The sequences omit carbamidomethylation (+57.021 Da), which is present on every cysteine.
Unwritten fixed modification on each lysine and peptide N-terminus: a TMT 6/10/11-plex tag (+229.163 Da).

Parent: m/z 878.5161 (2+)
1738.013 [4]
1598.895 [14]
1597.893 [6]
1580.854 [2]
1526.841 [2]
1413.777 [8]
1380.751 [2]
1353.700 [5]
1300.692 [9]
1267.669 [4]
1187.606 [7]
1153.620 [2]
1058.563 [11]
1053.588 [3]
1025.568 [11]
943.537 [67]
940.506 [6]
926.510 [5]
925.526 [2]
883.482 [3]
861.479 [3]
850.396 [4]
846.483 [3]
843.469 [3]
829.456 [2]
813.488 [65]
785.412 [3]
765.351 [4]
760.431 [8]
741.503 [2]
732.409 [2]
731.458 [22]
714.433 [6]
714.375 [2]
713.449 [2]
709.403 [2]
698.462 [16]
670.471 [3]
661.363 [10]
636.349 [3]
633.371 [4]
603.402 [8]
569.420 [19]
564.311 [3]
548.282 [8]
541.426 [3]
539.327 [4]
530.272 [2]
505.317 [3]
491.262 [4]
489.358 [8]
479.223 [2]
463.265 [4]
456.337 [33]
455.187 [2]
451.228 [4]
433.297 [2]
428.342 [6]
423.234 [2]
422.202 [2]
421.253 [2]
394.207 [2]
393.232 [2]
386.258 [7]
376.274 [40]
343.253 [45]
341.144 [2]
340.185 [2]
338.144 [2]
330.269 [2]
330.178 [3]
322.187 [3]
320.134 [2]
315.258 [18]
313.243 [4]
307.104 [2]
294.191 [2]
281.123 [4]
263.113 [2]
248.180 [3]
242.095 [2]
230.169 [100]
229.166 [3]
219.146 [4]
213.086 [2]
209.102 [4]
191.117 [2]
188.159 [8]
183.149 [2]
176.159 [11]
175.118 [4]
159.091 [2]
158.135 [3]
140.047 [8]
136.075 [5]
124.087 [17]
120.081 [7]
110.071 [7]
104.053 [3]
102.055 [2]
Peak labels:
mz,ion
376.274,y1
489.358,y2
603.402,y3
731.458,y4
846.483,y5
943.537,y6
1058.563,y7
1187.606,y8
1300.692,y9
1413.777,y10
343.253,b1
456.337,b2
569.420,b3
698.462,b4
813.488,b5
1025.568,b7
1153.620,b8
1267.669,b9
1380.751,b10
713.449,y4-H2O
714.433,y4-NH3
829.456,y5-NH3
925.526,y6-H2O
926.510,y6-NH3
463.265,y6-H2O(2+)
315.258,a1
428.342,a2
541.426,a3
670.471,a4
213.086,internal DP
341.144,internal PDQ
455.187,internal PDQN
102.055,E immonium
230.169,intact tag
Putative peptide: LLLEDPDQNLK
P(correct): 0.99
Modifications: only the fixed ones
Chemical formula: C73[13C]8H136N16[15N]2O24
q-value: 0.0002
Species: Nematostella vectensis
Stretches of unproven order: none

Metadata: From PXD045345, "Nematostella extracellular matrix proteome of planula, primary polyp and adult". The sample was sourced from Nematostella vectensis. The sample: material: decellularized mesoglea (extracellular matrix). Digestion enzyme: trypsin. The data come from Q Exactive.